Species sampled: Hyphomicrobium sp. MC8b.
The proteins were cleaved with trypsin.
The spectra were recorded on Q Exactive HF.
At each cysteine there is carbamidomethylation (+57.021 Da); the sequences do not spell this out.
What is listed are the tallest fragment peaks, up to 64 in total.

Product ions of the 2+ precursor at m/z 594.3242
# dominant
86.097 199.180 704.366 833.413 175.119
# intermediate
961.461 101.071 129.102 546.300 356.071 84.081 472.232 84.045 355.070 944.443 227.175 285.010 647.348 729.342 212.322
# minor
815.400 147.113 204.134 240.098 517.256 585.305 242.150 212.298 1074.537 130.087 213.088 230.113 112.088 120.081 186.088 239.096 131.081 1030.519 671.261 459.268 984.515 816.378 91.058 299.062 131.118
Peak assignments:
| m/z | ion |
|---|---|
| 175.119 | y1 +R |
| 459.268 | y4 +NAV |
| 546.300 | y5 +S |
| 647.348 | y6 +T |
| 704.366 | y7 +G |
| 833.413 | y8 +E |
| 227.175 | b2 +IL |
| 815.400 | y8-18 |
| 816.378 | y8-17 |
| 944.443 | y9-17 |
| 472.232 | y9-18^2 |
| 199.180 | a2 |
| 186.088 | internal-NA |
| 242.150 | internal-LQ |
| 84.045 | imm. E-18 |
| 86.097 | imm. L/I |
| 101.071 | imm. Q |
| 112.088 | imm. R-17 |
First choice: ILQEGTSNAVR
Match probability: 99%
Modifications: none; Mass error: +2.7 ppm; Matched intensity: 64%; Backbone bonds with an ion: 7 of 10; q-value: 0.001